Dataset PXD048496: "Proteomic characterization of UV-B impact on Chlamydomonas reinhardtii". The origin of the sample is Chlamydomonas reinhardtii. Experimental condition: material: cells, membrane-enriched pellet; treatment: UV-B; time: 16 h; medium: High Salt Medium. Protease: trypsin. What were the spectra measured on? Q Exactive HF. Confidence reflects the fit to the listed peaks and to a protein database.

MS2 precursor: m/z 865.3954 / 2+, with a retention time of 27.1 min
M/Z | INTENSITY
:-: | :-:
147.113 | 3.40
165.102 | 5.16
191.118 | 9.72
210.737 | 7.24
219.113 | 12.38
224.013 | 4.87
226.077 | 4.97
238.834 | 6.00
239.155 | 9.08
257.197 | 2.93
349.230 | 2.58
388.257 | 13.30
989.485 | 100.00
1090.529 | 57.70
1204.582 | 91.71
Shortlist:
#1 AFFC(cam)NTGTEANEGAIK, probability 90%
PTMs: carbamidomethylation on C4 | Monoisotopic mass: 1728.7777 Da | Precursor mass error: -0.9 ppm | Explained intensity: 87% | Backbone bonds with an ion: 6 of 15 | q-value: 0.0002 | Protein match: acetylornithine transaminase (ARG9, A8J933) | Neutral mass: 1728.776 Da | Order taken from the database: A1-F2, F3-C4, G7-E12, G13-I15
Peak assignments:
147.113	y1
191.118	a2
219.113	b2
388.257	y4
989.485	y10
1090.529	y11
1204.582	y12